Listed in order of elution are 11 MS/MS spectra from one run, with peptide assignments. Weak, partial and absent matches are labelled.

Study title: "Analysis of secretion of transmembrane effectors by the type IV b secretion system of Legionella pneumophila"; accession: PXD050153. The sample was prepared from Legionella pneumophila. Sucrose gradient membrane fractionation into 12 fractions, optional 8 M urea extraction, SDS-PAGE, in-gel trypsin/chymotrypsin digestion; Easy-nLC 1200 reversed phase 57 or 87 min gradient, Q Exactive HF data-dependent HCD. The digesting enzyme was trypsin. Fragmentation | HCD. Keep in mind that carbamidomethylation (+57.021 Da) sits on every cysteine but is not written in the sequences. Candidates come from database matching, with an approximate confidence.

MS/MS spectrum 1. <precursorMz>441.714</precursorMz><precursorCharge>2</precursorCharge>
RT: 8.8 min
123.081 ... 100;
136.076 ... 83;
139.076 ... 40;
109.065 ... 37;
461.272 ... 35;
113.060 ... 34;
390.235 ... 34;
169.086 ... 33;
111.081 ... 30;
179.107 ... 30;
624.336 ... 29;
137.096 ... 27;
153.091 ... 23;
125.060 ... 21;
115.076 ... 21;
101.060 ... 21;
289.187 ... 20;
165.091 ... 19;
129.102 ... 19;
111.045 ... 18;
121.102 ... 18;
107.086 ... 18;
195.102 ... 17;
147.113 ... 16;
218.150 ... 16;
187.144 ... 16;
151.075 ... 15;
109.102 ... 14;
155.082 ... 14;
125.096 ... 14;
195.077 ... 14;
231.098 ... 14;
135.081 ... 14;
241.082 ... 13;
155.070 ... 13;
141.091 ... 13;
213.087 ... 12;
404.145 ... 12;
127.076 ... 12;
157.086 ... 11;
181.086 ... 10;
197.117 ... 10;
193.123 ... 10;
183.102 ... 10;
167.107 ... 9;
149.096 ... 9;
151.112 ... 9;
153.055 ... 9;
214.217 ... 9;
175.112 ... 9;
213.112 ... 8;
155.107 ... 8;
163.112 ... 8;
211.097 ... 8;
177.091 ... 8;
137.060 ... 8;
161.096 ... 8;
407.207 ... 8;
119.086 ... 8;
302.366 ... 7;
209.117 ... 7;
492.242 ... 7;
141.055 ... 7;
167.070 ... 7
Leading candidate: EEYATAAK
Estimated probability: 95%
Alternative assignments: -
PTMs: none | Stretches of unproven order: none
Interpreted peaks: 147.113 = y1, 218.150 = y2, 289.187 = y3, 390.235 = y4, 461.272 = y5, 624.336 = y6, 129.102 = y1-H2O, 241.082 = b2-H2O, 404.145 = b3-H2O, 231.098 = a2, 136.076 = immonium Y

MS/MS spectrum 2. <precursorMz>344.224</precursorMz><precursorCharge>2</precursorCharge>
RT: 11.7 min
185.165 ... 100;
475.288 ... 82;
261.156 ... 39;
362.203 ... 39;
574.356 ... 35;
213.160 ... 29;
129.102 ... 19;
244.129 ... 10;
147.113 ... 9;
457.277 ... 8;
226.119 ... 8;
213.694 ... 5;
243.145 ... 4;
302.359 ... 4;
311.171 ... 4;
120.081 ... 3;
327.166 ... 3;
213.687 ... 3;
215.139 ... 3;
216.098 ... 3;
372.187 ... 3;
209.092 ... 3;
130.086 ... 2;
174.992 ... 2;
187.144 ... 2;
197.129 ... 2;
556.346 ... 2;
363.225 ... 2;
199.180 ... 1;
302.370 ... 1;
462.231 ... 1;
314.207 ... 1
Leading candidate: IVAAVSK
Estimated probability: 55%
Alternative assignments: -
Interpreted peaks: 147.113 = y1, 475.288 = y5, 574.356 = y6, 213.160 = b2, 129.102 = y1-H2O, 130.086 = y1-NH3, 457.277 = y5-H2O, 556.346 = y6-H2O, 185.165 = a2

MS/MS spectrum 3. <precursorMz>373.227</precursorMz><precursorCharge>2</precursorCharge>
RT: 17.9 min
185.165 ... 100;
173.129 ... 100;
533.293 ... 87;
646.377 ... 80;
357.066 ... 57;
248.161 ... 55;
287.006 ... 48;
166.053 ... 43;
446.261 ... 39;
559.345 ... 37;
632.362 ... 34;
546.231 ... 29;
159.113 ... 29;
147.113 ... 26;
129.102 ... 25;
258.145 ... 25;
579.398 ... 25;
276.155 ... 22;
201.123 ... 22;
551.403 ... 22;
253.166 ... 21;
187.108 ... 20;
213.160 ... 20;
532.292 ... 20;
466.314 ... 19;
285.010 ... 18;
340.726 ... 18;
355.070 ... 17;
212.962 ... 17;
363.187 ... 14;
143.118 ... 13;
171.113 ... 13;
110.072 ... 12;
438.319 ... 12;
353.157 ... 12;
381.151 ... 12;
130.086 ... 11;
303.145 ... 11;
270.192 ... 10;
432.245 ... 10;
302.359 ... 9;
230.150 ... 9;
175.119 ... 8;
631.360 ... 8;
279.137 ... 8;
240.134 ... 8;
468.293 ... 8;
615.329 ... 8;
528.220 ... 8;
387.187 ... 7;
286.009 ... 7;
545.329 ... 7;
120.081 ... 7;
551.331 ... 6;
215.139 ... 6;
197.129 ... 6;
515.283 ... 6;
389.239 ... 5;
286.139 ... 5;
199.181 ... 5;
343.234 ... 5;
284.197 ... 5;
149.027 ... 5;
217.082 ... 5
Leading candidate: LVGLDTK
Estimated probability: 80%
Alternative assignments: -
Interpreted peaks: 147.113 = y1, 248.161 = y2, 363.187 = y3, 533.293 = y5, 632.362 = y6, 213.160 = b2, 129.102 = y1-H2O, 130.086 = y1-NH3, 230.150 = y2-H2O, 515.283 = y5-H2O, 258.145 = y5-H2O^2+, 615.329 = y6-NH3, 185.165 = a2, 286.139 = internal GLD, 387.187 = internal GLDT

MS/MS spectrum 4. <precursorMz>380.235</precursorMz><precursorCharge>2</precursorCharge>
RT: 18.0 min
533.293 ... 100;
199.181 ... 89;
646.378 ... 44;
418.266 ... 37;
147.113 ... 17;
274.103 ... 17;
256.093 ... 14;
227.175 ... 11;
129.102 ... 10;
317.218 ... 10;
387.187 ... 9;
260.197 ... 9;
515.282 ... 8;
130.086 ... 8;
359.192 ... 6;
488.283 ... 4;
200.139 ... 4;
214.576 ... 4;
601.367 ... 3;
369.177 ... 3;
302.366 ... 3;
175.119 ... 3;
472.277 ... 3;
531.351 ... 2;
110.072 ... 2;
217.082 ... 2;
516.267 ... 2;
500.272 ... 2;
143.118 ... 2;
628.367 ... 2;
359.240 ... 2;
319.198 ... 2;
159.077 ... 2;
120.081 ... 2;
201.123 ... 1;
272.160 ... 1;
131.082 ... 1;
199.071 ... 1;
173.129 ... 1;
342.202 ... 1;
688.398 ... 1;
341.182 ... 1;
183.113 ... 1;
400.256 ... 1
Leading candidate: LIDTGLK
Estimated probability: 95%
Alternative assignments: -
PTMs: none | Stretches of unproven order: none
Interpreted peaks: 147.113 = y1, 260.197 = y2, 317.218 = y3, 418.266 = y4, 533.293 = y5, 646.378 = y6, 227.175 = b2, 342.202 = b3, 500.272 = b5, 129.102 = y1-H2O, 130.086 = y1-NH3, 400.256 = y4-H2O, 201.123 = y4-NH3^2+, 515.282 = y5-H2O, 516.267 = y5-NH3, 628.367 = y6-H2O, 199.181 = a2, 472.277 = a5, 131.082 = internal TG-CO, 159.077 = internal TG, 199.071 = internal DT-H2O, 217.082 = internal DT, 256.093 = internal DTG-H2O, 272.160 = internal TGL, 274.103 = internal DTG, 387.187 = internal IDTG

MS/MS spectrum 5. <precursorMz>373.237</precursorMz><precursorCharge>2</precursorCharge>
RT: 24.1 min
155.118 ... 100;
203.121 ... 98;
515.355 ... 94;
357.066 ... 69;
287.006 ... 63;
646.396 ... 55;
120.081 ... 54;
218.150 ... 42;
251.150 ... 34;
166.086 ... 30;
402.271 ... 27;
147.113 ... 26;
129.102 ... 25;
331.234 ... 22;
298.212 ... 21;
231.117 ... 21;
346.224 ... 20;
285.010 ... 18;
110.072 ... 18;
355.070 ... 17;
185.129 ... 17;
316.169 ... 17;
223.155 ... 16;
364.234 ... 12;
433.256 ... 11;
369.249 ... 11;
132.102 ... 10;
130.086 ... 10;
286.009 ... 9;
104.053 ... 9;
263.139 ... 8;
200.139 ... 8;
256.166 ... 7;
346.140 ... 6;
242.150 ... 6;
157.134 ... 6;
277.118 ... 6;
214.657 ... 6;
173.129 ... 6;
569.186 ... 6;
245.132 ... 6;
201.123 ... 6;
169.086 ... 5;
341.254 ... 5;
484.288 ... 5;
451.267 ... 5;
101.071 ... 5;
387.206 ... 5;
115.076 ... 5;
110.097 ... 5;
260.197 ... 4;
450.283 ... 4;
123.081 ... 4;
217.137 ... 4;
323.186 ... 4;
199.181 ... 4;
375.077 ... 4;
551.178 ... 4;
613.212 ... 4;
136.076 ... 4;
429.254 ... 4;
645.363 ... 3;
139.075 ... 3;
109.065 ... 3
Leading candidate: VMLALAK
Estimated probability: 98%
Alternative assignments: -
PTMs: none | Stretches of unproven order: none
Interpreted peaks: 147.113 = y1, 218.150 = y2, 331.234 = y3, 402.271 = y4, 515.355 = y5, 646.396 = y6, 231.117 = b2, 129.102 = y1-H2O, 130.086 = y1-NH3, 200.139 = y2-H2O, 201.123 = y2-NH3, 203.121 = a2, 364.234 = parent-H2O^2+, 256.166 = internal ALA, 298.212 = internal LAL, 316.169 = internal MLA, 369.249 = internal LALA, 429.254 = internal MLAL, 104.053 = immonium M

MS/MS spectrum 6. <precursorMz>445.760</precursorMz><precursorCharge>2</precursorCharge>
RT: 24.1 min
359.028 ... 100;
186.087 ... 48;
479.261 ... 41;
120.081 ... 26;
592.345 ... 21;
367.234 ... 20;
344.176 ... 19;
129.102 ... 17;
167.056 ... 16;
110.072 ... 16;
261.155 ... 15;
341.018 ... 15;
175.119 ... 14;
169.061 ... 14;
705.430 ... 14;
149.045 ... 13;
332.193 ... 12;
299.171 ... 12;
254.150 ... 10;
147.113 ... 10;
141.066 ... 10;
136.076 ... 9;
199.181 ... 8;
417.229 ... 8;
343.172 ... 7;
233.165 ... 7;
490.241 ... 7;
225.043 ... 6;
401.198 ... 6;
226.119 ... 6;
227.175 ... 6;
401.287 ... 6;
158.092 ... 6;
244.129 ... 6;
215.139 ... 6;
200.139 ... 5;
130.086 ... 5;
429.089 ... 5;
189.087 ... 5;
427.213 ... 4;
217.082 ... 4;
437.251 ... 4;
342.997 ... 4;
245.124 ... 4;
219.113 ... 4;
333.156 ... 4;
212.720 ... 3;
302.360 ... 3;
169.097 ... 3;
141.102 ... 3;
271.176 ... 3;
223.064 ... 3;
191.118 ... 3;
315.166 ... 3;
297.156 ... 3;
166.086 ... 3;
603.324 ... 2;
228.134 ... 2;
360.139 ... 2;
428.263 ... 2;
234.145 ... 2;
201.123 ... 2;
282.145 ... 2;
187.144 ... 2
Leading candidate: ANLIFANK
Estimated probability: 98%
Alternative assignments: -
PTMs: none | Stretches of unproven order: A1-N2
Interpreted peaks: 147.113 = y1, 261.155 = y2, 332.193 = y3, 479.261 = y4, 592.345 = y5, 705.430 = y6, 186.087 = b2, 299.171 = b3, 129.102 = y1-H2O, 130.086 = y1-NH3, 244.129 = y2-NH3, 315.166 = y3-NH3, 169.061 = b2-NH3, 282.145 = b3-NH3, 158.092 = a2, 271.176 = a3, 333.156 = internal FAN, 120.081 = immonium F

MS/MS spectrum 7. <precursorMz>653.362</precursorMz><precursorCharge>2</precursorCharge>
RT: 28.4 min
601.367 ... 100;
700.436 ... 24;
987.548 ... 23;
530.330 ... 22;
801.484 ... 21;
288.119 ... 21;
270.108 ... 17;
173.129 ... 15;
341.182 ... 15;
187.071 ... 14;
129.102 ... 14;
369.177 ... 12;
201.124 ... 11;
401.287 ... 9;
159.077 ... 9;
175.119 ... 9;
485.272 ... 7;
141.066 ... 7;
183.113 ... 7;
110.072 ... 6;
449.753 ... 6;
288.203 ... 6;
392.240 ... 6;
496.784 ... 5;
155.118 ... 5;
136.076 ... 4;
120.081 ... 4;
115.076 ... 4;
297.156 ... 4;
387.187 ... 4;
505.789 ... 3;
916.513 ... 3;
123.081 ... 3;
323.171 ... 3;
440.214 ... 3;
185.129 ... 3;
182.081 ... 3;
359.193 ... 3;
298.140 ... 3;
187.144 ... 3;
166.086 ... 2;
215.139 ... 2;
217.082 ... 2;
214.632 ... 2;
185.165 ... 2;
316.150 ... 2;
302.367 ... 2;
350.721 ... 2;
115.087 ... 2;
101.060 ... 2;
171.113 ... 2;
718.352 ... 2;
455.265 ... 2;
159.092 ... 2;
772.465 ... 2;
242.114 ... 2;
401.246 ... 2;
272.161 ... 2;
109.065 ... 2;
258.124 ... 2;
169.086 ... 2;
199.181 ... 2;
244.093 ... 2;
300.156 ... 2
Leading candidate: no peptide assigned

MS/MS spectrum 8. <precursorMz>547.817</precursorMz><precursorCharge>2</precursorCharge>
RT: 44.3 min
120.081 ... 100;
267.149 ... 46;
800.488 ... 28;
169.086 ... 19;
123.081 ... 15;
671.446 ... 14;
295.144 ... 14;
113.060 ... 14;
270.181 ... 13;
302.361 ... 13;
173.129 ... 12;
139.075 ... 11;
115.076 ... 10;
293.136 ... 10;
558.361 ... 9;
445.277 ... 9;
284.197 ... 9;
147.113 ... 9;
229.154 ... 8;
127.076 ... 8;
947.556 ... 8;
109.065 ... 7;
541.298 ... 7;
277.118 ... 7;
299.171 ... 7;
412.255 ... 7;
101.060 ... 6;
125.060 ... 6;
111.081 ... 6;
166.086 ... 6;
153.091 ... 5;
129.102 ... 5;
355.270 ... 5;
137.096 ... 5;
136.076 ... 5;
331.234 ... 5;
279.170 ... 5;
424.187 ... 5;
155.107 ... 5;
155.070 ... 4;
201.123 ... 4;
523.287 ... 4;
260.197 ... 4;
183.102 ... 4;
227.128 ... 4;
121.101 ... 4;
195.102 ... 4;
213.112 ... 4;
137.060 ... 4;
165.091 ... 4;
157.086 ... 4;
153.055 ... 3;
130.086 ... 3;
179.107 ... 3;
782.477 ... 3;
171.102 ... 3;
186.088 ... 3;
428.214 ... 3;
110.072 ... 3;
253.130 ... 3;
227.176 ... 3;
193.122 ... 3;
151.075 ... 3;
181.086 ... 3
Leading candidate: not identified

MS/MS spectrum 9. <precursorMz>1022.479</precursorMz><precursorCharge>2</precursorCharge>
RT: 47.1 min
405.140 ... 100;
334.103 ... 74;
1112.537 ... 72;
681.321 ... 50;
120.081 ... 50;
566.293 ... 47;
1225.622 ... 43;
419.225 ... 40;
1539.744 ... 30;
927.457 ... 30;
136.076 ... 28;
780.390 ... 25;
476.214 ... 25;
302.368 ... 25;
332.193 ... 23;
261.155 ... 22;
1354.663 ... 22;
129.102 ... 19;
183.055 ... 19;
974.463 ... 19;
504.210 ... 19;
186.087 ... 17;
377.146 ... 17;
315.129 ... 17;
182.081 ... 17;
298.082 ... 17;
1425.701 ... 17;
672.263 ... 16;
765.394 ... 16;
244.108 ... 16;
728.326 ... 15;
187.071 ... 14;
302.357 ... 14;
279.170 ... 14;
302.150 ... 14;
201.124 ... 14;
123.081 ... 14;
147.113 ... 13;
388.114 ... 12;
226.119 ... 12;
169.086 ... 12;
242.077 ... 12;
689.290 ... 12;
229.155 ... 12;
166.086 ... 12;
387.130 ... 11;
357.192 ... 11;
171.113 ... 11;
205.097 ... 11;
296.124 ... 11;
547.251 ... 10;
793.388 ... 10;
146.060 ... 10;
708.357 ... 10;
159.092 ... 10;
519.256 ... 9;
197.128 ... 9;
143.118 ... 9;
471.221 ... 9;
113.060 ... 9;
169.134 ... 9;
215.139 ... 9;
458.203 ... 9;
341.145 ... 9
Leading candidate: unassigned

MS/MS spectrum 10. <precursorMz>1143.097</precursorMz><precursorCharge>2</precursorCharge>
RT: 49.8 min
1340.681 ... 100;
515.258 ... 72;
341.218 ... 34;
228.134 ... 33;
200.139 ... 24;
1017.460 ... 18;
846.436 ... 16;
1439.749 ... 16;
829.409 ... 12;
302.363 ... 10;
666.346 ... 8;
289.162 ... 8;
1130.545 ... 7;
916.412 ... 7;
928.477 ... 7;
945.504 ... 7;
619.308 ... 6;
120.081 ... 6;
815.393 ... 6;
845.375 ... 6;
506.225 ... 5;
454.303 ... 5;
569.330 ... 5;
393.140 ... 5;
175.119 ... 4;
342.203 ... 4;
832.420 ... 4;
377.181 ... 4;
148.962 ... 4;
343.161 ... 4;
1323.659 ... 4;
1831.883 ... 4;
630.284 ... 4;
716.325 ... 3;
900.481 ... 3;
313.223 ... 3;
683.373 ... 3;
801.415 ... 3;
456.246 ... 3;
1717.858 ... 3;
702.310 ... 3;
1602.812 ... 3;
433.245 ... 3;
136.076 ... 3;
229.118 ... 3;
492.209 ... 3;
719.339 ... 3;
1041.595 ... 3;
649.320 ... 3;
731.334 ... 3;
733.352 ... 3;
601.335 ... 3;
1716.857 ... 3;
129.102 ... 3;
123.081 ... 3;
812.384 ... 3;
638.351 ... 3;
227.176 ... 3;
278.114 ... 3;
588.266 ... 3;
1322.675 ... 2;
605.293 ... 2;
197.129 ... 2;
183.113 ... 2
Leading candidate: NILLDNYVPLLTANTDPENR
Estimated probability: 98%
Alternative assignments: -
PTMs: none | Stretches of unproven order: N1-I2, P9-L10, P17-E18
Interpreted peaks: 175.119 = y1, 289.162 = y2, 515.258 = y4, 630.284 = y5, 731.334 = y6, 845.375 = y7, 916.412 = y8, 1017.460 = y9, 1130.545 = y10, 1340.681 = y12, 1439.749 = y13, 1602.812 = y14, 1716.857 = y15, 1831.883 = y16, 228.134 = b2, 341.218 = b3, 454.303 = b4, 569.330 = b5, 683.373 = b6, 846.436 = b7, 945.504 = b8, 1322.675 = y12-H2O, 1323.659 = y12-NH3, 666.346 = b6-NH3, 829.409 = b7-NH3, 928.477 = b8-NH3, 200.139 = a2, 313.223 = a3, 197.129 = internal VP, 227.176 = internal IL, 229.118 = internal LD, 278.114 = internal NY, 342.203 = internal LLD, 343.161 = internal LDN, 377.181 = internal NYV, 393.140 = internal DNY, 456.246 = internal LLDN, 492.209 = internal DNYV, 506.225 = internal LDNY, 136.076 = immonium Y, 1717.858 = y15 iso1

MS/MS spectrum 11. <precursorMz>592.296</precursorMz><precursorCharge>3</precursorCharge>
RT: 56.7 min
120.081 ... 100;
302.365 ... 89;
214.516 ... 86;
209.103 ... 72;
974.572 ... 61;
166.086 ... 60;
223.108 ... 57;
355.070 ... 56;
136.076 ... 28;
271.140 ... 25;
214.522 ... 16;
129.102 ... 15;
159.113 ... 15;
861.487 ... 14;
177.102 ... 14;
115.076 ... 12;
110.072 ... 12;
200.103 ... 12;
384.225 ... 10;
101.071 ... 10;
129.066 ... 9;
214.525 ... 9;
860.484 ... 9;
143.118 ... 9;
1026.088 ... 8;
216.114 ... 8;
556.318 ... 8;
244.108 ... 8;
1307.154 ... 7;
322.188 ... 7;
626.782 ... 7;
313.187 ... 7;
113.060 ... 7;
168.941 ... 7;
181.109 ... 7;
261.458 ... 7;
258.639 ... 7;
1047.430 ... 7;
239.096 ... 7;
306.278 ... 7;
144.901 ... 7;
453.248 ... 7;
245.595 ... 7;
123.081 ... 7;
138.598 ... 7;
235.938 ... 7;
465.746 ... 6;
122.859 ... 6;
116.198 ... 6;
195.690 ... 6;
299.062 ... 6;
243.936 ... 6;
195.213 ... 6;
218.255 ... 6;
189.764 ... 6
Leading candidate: no peptide assigned